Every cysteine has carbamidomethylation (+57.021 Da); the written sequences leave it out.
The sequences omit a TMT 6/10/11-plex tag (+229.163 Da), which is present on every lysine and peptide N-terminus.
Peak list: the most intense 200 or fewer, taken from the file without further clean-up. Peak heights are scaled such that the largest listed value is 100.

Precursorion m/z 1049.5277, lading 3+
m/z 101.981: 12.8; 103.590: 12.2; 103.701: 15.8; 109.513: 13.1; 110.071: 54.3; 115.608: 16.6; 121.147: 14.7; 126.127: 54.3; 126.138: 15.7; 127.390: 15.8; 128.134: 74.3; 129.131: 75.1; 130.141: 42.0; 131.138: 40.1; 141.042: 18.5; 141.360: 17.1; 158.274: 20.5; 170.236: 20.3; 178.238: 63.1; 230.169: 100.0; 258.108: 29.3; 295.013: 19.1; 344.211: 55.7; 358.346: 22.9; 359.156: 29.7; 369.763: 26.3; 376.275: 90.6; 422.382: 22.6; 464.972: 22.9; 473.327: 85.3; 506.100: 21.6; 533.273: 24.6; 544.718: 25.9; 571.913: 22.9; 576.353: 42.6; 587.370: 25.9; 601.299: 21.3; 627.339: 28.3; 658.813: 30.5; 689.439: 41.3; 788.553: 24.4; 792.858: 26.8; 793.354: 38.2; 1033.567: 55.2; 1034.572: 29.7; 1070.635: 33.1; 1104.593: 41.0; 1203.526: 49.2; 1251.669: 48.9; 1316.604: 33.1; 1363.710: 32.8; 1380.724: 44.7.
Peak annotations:
110.071 → Imm-H
126.127 → reporter ion
128.134 → reporter ion
129.131 → reporter ion
130.141 → reporter ion
131.138 → reporter ion
230.169 → intact tag
258.108 → int(EAG)
344.211 → b1
376.275 → y1
473.327 → y2
587.370 → y3
627.339 → b3
792.858 → b11++
793.354 → b11++ isotope
1070.635 → y8
1203.526 → b8
1316.604 → b9
Likeliest peptide: NPWSMDENLMHISYEAGILENPK [90%]
Modifications: only the fixed ones; Formula: C134[13C]8H218N32[15N]2O42S2; Monoisotopic mass: 3145.5618 Da; Explained intensity: 51%; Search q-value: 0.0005; Protein match: argininosuccinate synthase (ASS1, A0ABI7Y4R5); Species: Felis catus; Order not shown by the fragments: P2-W3, S4-N8, M10-H11, I12-E15, A16-E20

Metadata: Derived from Felis catus. Recorded for this sample: material: kidney cortex. The proteins underwent trypsin digestion. The instrument used was Orbitrap Fusion Lumos.